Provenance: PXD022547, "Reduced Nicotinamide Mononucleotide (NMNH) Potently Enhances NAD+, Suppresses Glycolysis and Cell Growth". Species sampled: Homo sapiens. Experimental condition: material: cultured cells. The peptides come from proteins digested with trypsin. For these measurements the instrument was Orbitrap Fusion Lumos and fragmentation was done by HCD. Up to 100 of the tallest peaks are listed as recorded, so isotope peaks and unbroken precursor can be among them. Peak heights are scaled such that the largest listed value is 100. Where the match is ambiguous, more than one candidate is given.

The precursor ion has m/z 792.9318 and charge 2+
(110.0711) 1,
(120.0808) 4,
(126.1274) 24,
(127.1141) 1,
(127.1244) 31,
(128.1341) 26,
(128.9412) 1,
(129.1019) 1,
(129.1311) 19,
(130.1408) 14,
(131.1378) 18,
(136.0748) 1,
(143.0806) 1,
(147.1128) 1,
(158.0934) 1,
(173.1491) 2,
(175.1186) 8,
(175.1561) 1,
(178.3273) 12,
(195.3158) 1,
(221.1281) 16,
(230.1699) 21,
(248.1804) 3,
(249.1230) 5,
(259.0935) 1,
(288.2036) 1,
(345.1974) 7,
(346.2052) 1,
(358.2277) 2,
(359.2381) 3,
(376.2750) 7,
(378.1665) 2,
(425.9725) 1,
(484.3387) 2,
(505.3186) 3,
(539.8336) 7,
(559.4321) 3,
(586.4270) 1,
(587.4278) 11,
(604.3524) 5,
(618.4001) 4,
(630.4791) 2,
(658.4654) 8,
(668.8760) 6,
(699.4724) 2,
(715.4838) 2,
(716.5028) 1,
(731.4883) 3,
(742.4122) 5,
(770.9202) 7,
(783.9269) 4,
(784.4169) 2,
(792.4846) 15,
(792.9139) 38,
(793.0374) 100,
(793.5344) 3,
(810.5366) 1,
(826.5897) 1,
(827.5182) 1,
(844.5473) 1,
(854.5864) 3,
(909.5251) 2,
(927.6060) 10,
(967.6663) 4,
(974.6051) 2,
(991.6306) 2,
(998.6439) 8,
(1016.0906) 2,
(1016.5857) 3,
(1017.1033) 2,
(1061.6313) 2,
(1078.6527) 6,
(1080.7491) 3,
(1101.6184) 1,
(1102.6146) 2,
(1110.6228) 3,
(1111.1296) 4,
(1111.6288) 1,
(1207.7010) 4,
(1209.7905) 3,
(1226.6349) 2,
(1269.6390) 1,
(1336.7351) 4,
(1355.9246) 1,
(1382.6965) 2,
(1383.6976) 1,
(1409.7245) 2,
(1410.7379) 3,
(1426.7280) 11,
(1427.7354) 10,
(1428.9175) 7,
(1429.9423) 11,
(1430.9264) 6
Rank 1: TFEESFQK[TMT6plex]ALR 0.99
Mods: a TMT 6/10/11-plex tag on K8
Molecular formula: C69[13C]4H114N17[15N]O21
Calculated mass: 1583.8510 Da
Intensity explained: 42%
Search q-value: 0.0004
Protein match: Carbamoyl-phosphate synthase [ammonia], mitochondrial (CPS1, P31327)
Order taken from the database: none
Peak identities:
mz,ion
175.1186,y1
288.2036,y2
359.2381,y3
716.5028,y4
844.5473,y5
991.6306,y6
1078.6527,y7
539.8336,y7^2
1207.7010,y8
604.3524,y8^2
1336.7351,y9
668.8760,y9^2
742.4122,y10^2
249.1230,b2
378.1665,b3
1226.6349,b8
1410.7379,b10
158.0934,y1-NH3
699.4724,y4-NH3
827.5182,y5-NH3
974.6051,y6-NH3
1061.6313,y7-NH3
221.1281,a2
783.9269,parent-H2O^2
784.4169,parent-NH3^2
120.0808,immonium F
230.1699,cleaved tag
126.1274,reporter ion
127.1244,reporter ion
128.1341,reporter ion
129.1311,reporter ion
130.1408,reporter ion
131.1378,reporter ion